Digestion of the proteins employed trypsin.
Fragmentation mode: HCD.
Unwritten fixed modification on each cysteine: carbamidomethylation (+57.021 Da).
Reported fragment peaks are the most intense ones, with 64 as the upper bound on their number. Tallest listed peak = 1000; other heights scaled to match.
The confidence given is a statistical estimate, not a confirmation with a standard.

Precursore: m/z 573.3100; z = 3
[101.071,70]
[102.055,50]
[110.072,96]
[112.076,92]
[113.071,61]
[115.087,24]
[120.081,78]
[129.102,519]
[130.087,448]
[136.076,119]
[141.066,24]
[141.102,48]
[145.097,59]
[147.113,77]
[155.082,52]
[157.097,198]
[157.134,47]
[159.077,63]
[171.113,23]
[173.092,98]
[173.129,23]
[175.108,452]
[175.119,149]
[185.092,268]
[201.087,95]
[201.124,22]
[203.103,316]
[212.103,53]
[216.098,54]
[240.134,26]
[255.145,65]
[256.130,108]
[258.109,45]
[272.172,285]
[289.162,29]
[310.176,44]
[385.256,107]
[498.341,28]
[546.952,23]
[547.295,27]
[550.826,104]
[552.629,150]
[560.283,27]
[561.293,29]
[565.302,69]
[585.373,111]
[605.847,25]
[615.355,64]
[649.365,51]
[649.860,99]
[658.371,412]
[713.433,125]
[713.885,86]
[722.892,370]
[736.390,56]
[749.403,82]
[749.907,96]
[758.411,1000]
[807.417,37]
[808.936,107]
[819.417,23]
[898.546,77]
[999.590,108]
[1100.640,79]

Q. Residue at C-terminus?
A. R (arginine).

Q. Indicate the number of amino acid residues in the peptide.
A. 16 residues in total.

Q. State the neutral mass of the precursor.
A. The calculation (m/z − 1.00728) × 3 returns 1716.908 Da.

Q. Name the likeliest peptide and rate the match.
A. TTAESQTTGKQSLIPR [99%]

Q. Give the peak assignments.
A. y14++ (758.411), a2+ (175.108), y12++ (658.371), y13++ (722.892), b2+ (203.103), y2+ (272.172), b2-H2O+ (185.092), y1+ (175.119), y6+ (713.433), y5+ (585.373), b3-H2O+ (256.130), y9+ (999.590), y15++ (808.936), y3+ (385.256), y10++ (550.826), y12-NH3++ (649.860), int(TA) (173.092), y14-H2O++ isotope (749.907), int(AE) (201.087), y13-H2O++ (713.885), y14-H2O++ (749.403), y10+ (1100.640), y8+ (898.546), immonium Q (101.071), y2-NH3+ (255.145), int(TG) (159.077), int(TA-CO) (145.097), int(SQ) (216.098), int(TA-H2O) (155.082), y12-H2O++ (649.365), immonium E (102.055), y4+ (498.341), y11-H2O++ (605.847), int(TG-H2O) (141.066), int(SL-CO) (173.129), int(SL) (201.124)